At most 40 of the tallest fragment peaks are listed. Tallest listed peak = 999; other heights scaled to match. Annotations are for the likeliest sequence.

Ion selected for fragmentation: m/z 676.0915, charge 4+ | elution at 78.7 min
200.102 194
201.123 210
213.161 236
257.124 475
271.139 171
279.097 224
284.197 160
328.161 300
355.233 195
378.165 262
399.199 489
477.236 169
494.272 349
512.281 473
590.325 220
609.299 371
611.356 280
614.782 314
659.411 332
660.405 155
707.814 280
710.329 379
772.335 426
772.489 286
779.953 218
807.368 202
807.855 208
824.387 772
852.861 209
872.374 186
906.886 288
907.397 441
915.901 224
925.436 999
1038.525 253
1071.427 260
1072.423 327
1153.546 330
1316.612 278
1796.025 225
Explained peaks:
659.411  y(6)
772.489  y(7) +L
614.782  b(11) 2+
707.814  b(12) 2+ +W
772.335  b(13) 2+ +E
807.855  b(14) 2+ +A
872.374  b(15) 2+ +E
915.901  b(16) 2+ +S
906.886  b(16)-H2O 2+
907.397  b(16)-NH3 2+
355.233  internal LLQ
Assignment: RRGEAEAEAEEWEAESVLGTLLQK
Confidence in the match: 90%
Monoisotopic mass: 2700.3355 Da; Matched intensity: 26%; Cleavages seen: 8 of 23; Taxon: Homo sapiens; Observed mass: 2700.337 Da

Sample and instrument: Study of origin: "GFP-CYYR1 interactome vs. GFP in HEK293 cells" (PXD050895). Species: Homo sapiens. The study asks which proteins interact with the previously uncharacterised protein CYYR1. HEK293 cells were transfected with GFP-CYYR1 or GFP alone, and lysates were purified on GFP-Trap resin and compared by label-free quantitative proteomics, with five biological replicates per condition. Sample details: strain: HEK293; material: cell lysate; extract: GFP-Trap affinity pull-down. Proteins were digested with trypsin. For these measurements the instrument was Q Exactive HF-X and fragmentation was done by HCD.